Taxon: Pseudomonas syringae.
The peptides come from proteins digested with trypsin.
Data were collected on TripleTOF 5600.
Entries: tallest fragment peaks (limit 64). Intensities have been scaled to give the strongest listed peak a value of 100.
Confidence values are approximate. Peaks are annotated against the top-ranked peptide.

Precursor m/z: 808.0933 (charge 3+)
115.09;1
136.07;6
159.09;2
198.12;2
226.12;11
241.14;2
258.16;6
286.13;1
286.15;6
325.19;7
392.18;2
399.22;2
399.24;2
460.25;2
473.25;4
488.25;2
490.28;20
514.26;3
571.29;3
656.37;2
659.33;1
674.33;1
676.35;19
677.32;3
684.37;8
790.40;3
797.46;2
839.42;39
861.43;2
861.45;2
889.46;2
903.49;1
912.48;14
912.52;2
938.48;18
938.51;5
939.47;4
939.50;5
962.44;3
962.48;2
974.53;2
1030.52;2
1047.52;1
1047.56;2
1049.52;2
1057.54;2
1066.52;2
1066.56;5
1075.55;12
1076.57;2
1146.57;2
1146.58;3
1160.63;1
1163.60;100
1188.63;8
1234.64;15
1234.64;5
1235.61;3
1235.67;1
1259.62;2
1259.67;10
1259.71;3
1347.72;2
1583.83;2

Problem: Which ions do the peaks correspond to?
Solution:
m/z 490.28: y4
m/z 676.35: y5
m/z 839.42: y6
m/z 938.48: y7
m/z 1066.56: y8
m/z 1163.60: y9
m/z 1234.64: y10
m/z 1347.72: y11
m/z 286.15: b2
m/z 399.24: b3
m/z 571.29: b5
m/z 684.37: b6
m/z 797.46: b7
m/z 912.48: b8
m/z 1075.55: b9
m/z 1188.63: b10
m/z 1259.67: b11
m/z 1583.83: b14
m/z 473.25: y4-NH3
m/z 659.33: y5-NH3
m/z 1049.52: y8-NH3
m/z 1146.57: y9-NH3
m/z 861.45: y14-NH3^2+
m/z 1057.54: b9-H2O
m/z 258.16: a2
m/z 656.37: a6
m/z 1160.63: a10
m/z 198.12: int(PQ-CO)
m/z 226.12: int(PQ)
m/z 325.19: int(PQV)
m/z 392.18: int(IDY)
m/z 674.33: int(PQVYW)
m/z 136.07: immonium Y
m/z 159.09: immonium W

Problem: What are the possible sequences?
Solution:
1. WVIDGIIDYIAPQVYWPFAR	secure

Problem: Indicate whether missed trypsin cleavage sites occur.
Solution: None present.

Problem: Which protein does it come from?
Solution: Uncharacterized lipoprotein YddW, UPF0748 family (SAMN05444065_1315, A0AB38C178), residues 280 to 299; it is shared, with other genes numbering 6.

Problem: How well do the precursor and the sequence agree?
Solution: +2.4 ppm, based on a calculated m/z of 808.0913.